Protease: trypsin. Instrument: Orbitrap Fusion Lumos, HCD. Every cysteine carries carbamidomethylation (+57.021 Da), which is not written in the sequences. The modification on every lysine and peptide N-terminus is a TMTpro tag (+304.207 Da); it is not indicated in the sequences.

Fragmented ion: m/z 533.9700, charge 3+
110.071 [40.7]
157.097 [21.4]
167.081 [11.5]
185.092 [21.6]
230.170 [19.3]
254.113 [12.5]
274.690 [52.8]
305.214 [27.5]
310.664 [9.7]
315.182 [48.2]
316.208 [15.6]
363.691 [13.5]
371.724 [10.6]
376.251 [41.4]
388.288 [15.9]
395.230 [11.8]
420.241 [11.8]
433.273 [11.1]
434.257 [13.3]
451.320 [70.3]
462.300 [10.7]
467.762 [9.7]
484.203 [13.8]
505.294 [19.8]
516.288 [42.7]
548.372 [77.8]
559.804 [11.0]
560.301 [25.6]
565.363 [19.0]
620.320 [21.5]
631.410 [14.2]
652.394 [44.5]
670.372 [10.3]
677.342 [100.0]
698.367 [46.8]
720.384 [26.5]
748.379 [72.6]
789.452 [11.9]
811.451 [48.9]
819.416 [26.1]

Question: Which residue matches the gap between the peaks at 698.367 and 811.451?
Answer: Subtraction gives 113.084, which matches the residue mass of leucine or isoleucine (L/I) (113.084).

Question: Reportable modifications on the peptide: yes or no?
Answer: Negative.

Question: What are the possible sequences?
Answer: ETYLHSNK [confident]

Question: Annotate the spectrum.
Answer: 110.071 = imm H; 305.214 = intact tag; 395.230 = y4^2+; 434.257 = b1; 451.320 = y1; 565.363 = y2; 652.394 = y3; 670.372 = a3; 698.367 = b3; 789.452 = y4; 811.451 = b4

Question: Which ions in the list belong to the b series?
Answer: b1, b3 and b4.

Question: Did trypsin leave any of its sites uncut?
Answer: None were missed.

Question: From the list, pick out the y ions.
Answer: y1, y2, y3 and y4.

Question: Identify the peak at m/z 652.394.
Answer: m/z 652.394 = y3; the last 3 residues (SNK), charge 1+.